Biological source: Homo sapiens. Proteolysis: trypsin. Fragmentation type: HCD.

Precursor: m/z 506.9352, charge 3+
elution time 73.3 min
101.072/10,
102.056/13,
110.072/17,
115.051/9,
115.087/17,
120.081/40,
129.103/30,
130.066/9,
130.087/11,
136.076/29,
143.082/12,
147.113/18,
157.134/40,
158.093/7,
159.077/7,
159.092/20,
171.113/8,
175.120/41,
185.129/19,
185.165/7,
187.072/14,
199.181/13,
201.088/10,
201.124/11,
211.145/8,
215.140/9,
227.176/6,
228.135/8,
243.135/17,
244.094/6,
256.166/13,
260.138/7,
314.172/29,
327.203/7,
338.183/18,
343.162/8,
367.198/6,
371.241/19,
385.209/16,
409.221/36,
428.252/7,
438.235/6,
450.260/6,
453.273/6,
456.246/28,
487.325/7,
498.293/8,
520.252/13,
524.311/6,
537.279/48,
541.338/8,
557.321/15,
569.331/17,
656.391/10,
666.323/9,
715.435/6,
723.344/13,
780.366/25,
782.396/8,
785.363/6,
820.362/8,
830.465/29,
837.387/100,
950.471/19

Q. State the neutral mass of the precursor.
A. From (m/z − 1.00728) × 3 we get 1517.784 Da.

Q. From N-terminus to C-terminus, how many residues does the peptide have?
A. Length: 15 residues.

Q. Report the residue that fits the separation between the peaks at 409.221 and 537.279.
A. Observed difference: 128.058. Matching residue: glutamine (Q). Residue mass: 128.059.

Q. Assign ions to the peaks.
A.
101.072	imm(Q)
102.056	imm(E)
115.051	int(GG)
115.087	a2
136.076	imm(Y)
143.082	b2
157.134	int(AL-28)
158.093	y1-17
159.077	int(GE-28)
171.113	int(LG)
175.120	y1
185.129	int(AL)
187.072	int(GE)
199.181	int(LL-28)
201.088	int(EA)
215.140	int(LE-28)
227.176	int(LL)
228.135	int(LGG)
243.135	int(LE)
244.094	int(GGE)
256.166	b3
314.172	int(ALE)
338.183	y2
367.198	b4-18
385.209	b4
409.221	y3
428.252	a5
438.235	b5-18
456.246	b5
520.252	y4-17
537.279	y4
541.338	a6
569.331	b6
666.323	y5
723.344	y6
780.366	y7
820.362	y8-17
837.387	y8
950.471	y9

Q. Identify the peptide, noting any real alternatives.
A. AALEALLGGGEQAYR (99%)

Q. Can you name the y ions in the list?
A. y1, y2, y3, y4, y5, y6, y7, y8 and y9.